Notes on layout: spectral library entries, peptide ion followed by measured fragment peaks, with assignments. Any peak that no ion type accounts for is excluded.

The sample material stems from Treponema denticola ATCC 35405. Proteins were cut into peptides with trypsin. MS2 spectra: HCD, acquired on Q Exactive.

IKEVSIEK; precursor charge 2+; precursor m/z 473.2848
129.102	999 y1-H2O
704.384	211 y6
258.145	156 y2-H2O
147.113	144 y1
276.156	143 y2
476.272	131 y4
575.340	105 y5
298.140	100 int EVS-H2O
130.086	95 y1-NH3
832.479	79 y7
201.123	76 int SI
686.373	73 y6-H2O
316.151	66 int EVS
408.228	56 y7-NH3 2+
173.129	50 int SI-CO
416.742	50 y7 2+
389.240	47 y3
557.329	37 b5
242.187	36 b2
330.167	34 int SIE
371.229	33 b3
357.215	24 int KEV
229.119	23 int EV
211.109	23 int EV-H2O
243.135	21 int IE
539.325	21 b5-H2O
444.248	18 int KEVS
225.160	18 b2-NH3
529.338	16 a5
339.205	16 int KEV-H2O
353.219	14 b3-H2O
183.113	13 int SI-H2O
Confidence in the match: 0.99

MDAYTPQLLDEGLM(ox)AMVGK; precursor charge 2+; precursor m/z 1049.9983
318.112	999 b3
247.075	918 b2
136.076	786 Imm-Y
129.102	503 y1-H2O
339.203	477 int PQL
204.135	398 y2
303.203	275 y3
147.113	250 y1
567.316	213 int PQLLD
434.244	193 y4
1453.774	189 y14-CH4SO
219.080	172 a2
336.156	155 int AYT
1002.495	150 y10-CH4SO
1066.490	138 y10
350.133	136 int DAY
505.282	131 y5
130.086	129 y1-NH3
318.146	128 int GLM(ox)
1517.780	117 y14
1179.566	112 y11
887.468	111 y9-CH4SO
758.424	110 y8-CH4SO
652.316	105 y6
1228.663	102 y12-CH4SO
451.180	102 int DAYT
186.123	88 y2-H2O
Confidence in the match: 0.99

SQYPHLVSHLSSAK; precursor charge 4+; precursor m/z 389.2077
129.102	999 y1-H2O
147.113	847 y1
130.086	646 y1-NH3
136.076	643 Imm-Y
392.214	339 y4
505.300	230 y5
216.098	210 b2
218.151	208 y2
305.183	137 y3
828.458	133 y8
729.391	131 y7
437.254	121 int HLVS
365.199	91 y7 2+
324.167	85 int VSH
338.183	72 int SHL
201.124	72 y2-NH3
539.804	70 y10 2+
941.544	69 y9
392.557	69 y11 3+
199.071	61 b2-NH3
360.205	59 y10 3+
808.402	59 b7-NH3
671.364	58 int PHLVSH
Confidence in the match: 0.99

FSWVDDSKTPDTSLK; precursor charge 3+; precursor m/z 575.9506
120.081	999 Imm-F
159.092	440 Imm-W
129.102	364 y1-H2O
660.357	237 y6
207.113	192 a2
274.119	179 int SW
147.113	158 y1
246.124	145 int SW-CO
173.129	130 int SL-CO
130.086	129 y1-NH3
761.406	115 y7
448.277	106 y4
201.123	80 int SL
260.198	71 y2
216.134	58 int SK
235.108	45 b2
1206.590	45 y11
347.229	38 y3
314.135	36 int TPD
889.502	35 y8
743.395	34 y7-H2O
213.087	34 int PD
976.539	34 y9
403.178	28 b3-H2O
401.171	26 int PDTS
603.802	25 y11 2+
563.306	24 y5
488.771	23 y9 2+
296.125	21 int TPD-H2O
653.337	21 y12 2+
1091.564	21 y10
642.352	21 y6-H2O
Confidence in the match: 0.99